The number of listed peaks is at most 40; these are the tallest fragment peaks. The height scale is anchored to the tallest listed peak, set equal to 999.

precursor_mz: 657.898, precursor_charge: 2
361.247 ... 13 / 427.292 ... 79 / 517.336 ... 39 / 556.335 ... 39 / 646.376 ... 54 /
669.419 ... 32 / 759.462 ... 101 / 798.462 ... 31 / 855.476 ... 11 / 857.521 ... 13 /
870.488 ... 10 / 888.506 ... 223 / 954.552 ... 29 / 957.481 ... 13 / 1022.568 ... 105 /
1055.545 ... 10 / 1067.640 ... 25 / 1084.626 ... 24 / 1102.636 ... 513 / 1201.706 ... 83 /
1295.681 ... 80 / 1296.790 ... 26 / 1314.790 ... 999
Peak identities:
361.247	y3
517.336	y5
646.376	y6
759.462	y7
888.506	y8
1102.636	y9
1201.706	y10
427.292	b3
556.335	b4
669.419	b5
798.462	b6
855.476	b7
954.552	b8
1067.640	b9
870.488	y8-18
1084.626	y9-18
1314.790	precursor
Best candidate: LVK(+86.04)ELEGVITK
Confidence: 90%
Competing matches: none
PTMs: hydroxyisobutyrylation on K3 | Elemental formula: C60H107N13O19 | Cleavages seen: 9 of 10 | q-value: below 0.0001 | Source protein: General vesicular transport factor p115 (Uso1, Q9Z1Z0) | Residues: 616-626 | Protein's organism: Mus musculus | Order not shown by the fragments: T10-K11

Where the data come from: Organism(s): Mus musculus. The sample: material: kidney. The protein sample was treated with trypsin for digestion. Analysis was carried out on timsTOF Pro. Fragment m/z values are singly charged equivalents where a charge could be assigned, and as recorded otherwise.